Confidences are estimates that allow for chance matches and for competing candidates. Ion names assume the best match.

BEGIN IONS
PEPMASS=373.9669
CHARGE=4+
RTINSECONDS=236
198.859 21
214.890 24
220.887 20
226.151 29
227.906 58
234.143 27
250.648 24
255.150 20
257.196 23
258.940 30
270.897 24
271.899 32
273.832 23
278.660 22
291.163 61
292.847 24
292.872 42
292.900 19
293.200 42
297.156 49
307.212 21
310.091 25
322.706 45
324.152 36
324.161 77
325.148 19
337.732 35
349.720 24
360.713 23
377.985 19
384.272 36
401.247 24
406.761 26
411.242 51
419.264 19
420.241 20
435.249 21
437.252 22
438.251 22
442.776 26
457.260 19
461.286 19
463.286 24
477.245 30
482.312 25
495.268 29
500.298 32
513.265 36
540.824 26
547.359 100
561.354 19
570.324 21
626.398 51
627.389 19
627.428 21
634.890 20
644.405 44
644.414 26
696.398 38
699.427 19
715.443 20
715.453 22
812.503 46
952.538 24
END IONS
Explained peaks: 547.359 is y5; 291.163 is y3; 626.398 is y6-H2O; 812.503 is y8; 322.706 is y6 2+; 644.405 is y6; 324.152 is b3; 234.143 is y2; 540.824 is y11-H2O 2+; 349.720 is y7-NH3 2+; 401.247 is y4-H2O; 952.538 is y10-H2O; 715.443 is y7; 419.264 is y4; 627.389 is y6-NH3
Top hit: PEPAKSAPAPKKGSK
Posterior probability: 0.99
Lower-ranked matches: none
Mods: none | Chemical formula: C66H113N19O20 | Mass error: -1.6 ppm | Share of listed intensity explained: 29% | Bond coverage: 8 of 14 | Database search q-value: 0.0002 | Order not fixed by the main ion series: P1-P3, A4-A7, S14-K15

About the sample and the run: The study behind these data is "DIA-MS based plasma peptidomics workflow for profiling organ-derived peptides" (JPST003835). This one is from Mus musculus. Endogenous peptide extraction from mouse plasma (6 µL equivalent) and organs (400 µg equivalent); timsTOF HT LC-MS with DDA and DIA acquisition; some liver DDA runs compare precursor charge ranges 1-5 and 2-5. Sample conditions: material: pancreas; extract: endogenous peptide extract. The peptides were not produced by a protease digestion step. Data were collected on timsTOF HT.